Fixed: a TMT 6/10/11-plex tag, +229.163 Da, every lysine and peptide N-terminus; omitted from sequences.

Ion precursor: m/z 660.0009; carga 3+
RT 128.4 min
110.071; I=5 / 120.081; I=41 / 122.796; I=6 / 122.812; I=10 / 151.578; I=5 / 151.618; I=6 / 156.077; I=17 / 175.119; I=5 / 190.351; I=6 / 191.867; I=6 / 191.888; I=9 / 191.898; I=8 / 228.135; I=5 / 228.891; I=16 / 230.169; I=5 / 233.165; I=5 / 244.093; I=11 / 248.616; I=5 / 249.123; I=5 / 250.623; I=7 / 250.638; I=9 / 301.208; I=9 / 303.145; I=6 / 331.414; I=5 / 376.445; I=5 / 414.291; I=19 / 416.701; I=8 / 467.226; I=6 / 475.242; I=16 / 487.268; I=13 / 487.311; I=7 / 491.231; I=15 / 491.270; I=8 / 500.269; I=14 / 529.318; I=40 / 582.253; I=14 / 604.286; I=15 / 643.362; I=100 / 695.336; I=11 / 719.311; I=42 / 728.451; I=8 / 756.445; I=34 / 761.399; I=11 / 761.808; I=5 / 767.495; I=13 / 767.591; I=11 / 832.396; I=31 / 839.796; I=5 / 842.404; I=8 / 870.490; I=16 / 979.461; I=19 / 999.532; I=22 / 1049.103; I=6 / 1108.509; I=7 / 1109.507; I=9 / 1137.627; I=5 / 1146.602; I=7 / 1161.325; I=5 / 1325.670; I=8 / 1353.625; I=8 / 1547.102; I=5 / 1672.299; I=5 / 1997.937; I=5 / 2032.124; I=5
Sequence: ALDNLNEFIDEYRH
Posterior probability: 99%
Chemical formula: C85[13C]4H133N22[15N]O28; Intensity explained: 61%; Bonds covered: 12 of 13; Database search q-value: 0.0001; Measured neutral mass: 1976.981 Da; Order not fixed by the main ion series: Y12-R13
What each peak is: {"y1": 156.077, "y3": 475.242, "y4": 604.286, "y5": 719.311, "y6": 832.396, "y6^2": 416.701, "y7": 979.461, "y8": 1108.509, "b1": 301.208, "b2": 414.291, "b3": 529.318, "b4": 643.362, "b5": 756.445, "b6": 870.490, "b7": 999.532, "b8": 1146.602, "a5": 728.451, "int(NL)": 228.135, "int(NE)": 244.093, "H immonium": 110.071, "F immonium": 120.081, "cleaved tag": 230.169, "y8 M+1": 1109.507}

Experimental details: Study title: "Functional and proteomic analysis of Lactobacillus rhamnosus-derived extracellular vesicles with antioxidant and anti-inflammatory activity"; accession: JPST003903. The sample under study is from Lacticaseibacillus rhamnosus. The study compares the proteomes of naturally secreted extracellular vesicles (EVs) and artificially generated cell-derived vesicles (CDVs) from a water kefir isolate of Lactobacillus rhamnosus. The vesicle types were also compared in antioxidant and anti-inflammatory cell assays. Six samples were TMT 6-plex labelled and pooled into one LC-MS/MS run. Sample conditions: strain: BS-Pro-8 (KCTC 15876BP); material: bacterial vesicles (extracellular vesicles and cell-derived vesicles, pooled); method: TMT 6-plex, nano-LC C18, Orbitrap Exploris 480; tmt channels: extracellular vesicles and cell-derived vesicles. The sample was digested using trypsin. Ions fragmented via HCD.